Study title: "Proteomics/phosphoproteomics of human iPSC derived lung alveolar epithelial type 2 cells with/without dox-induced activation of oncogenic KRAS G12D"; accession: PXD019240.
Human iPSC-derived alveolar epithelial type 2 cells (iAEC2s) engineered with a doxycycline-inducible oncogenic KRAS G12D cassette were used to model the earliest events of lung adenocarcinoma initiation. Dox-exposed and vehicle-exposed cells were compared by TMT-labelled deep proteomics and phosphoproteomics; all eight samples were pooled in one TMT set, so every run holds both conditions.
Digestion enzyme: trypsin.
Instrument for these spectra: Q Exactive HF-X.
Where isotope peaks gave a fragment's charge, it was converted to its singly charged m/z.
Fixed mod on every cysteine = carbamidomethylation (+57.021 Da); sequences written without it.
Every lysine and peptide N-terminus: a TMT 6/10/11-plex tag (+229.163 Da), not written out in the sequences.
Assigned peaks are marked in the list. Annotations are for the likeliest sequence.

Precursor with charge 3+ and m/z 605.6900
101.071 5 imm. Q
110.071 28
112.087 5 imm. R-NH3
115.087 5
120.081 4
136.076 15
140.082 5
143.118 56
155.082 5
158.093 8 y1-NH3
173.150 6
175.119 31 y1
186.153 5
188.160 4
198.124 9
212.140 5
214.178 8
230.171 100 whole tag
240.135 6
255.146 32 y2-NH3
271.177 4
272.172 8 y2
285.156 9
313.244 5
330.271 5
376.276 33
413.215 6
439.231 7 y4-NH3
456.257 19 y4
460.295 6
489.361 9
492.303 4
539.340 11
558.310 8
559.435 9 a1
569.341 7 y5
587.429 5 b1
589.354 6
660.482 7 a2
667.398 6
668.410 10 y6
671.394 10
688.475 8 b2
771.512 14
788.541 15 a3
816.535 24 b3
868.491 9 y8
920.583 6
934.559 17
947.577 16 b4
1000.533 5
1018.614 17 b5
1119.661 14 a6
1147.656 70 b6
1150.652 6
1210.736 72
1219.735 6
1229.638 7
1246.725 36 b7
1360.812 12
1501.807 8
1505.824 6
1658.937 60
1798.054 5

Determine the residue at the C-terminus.
Arginine (R).

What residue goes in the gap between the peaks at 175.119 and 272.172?
The gap equals 97.053 and corresponds to proline (P), which has a residue mass of 97.053.

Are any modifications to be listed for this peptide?
Negative.

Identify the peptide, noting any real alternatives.
KTQMAEVLPSPR
Assignment confidence: high

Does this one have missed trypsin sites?
The enzyme failed to cut after K1, giving a count of 1.

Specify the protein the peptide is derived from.
DNA topoisomerase 2-alpha (TOP2A, P11388), residues 1204 to 1215.